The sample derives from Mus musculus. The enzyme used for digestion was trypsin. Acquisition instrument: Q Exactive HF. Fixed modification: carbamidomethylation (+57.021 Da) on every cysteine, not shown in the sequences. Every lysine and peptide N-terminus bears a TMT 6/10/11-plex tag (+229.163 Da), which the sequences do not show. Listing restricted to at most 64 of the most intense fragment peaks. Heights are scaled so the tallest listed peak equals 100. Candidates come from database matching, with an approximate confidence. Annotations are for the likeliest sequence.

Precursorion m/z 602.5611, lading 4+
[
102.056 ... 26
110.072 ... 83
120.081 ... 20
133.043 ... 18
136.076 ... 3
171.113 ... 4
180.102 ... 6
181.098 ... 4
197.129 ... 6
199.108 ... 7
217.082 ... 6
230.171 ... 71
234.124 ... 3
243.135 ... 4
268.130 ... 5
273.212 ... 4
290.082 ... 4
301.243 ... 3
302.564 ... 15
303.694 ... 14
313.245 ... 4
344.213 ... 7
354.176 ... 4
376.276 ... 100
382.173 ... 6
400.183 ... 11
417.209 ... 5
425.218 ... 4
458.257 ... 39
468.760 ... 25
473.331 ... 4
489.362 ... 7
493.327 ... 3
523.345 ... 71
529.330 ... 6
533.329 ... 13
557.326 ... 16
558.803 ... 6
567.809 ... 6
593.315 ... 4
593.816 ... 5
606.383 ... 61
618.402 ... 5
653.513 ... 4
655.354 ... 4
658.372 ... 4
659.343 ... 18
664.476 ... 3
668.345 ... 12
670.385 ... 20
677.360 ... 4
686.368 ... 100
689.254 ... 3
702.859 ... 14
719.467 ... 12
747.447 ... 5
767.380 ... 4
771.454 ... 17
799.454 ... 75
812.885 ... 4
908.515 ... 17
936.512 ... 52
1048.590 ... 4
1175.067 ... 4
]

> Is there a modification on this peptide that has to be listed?
Yes, the following: oxidation on M14.

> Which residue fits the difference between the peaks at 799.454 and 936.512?
Observed 137.058, residue mass 137.059, matched to histidine (H).

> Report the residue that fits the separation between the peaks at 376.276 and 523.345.
A gap of 147.069 fits phenylalanine (F), residue mass 147.068.

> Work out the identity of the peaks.
376.276 → y1
523.345 → y2
670.385 → y3
344.213 → b1
458.257 → b2
557.326 → b3
686.368 → b4
799.454 → b5
936.512 → b6
468.760 → b6^2+
567.809 → b8^2+
668.345 → b10^2+
812.885 → b12^2+
606.383 → y3-CH4SO
719.467 → y4-CH4SO
558.803 → b8-H2O^2+
659.343 → b10-H2O^2+
529.330 → a3
658.372 → a4
771.454 → a5
908.515 → a6
171.113 → internal PT-CO
181.098 → internal PT-H2O
199.108 → internal PT
243.135 → internal EI
290.082 → internal CE
400.183 → internal PTSN
689.254 → internal PTSNCE
102.056 → immonium E
110.072 → immonium H
120.081 → immonium F
133.043 → immonium C(cam)
230.171 → tag ion

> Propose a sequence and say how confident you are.
NNVEIHPTSNCEIM[Oxidation]FK 99%